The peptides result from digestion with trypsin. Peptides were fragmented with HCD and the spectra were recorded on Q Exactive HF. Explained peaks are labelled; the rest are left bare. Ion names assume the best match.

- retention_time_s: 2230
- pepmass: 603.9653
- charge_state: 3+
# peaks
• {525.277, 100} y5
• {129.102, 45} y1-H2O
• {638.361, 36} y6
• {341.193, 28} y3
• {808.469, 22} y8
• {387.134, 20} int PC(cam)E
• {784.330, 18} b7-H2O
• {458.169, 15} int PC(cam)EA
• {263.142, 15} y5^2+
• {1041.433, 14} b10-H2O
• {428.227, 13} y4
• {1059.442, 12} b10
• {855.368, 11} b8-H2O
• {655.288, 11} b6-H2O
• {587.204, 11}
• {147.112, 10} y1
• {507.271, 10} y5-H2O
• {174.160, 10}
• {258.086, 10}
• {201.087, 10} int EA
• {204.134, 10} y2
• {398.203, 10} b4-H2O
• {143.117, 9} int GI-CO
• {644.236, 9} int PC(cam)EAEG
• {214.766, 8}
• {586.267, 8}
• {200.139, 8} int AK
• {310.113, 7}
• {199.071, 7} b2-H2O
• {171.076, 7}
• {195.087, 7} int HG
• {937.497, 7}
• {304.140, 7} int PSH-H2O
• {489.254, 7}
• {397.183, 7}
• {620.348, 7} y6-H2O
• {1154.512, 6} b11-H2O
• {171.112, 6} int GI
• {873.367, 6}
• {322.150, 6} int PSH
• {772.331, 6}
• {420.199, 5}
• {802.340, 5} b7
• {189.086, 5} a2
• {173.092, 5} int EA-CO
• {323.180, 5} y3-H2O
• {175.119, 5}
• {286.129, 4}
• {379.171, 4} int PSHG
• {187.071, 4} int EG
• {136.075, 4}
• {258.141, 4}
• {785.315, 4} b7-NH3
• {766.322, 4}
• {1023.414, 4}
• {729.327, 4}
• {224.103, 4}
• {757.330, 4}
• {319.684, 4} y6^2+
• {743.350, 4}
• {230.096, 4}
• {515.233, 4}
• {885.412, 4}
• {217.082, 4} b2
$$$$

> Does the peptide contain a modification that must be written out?
Yes, this peptide carries carbamidomethylation on C6.

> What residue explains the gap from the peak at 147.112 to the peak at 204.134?
Gap of 57.022 observed, consistent with residue mass 57.021 for glycine (G).

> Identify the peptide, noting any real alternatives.
ESAKPC(cam)EAEGILPSHGK
Chance of being right: 99%

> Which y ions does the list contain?
y1, y2, y3, y4, y5, y6 and y8.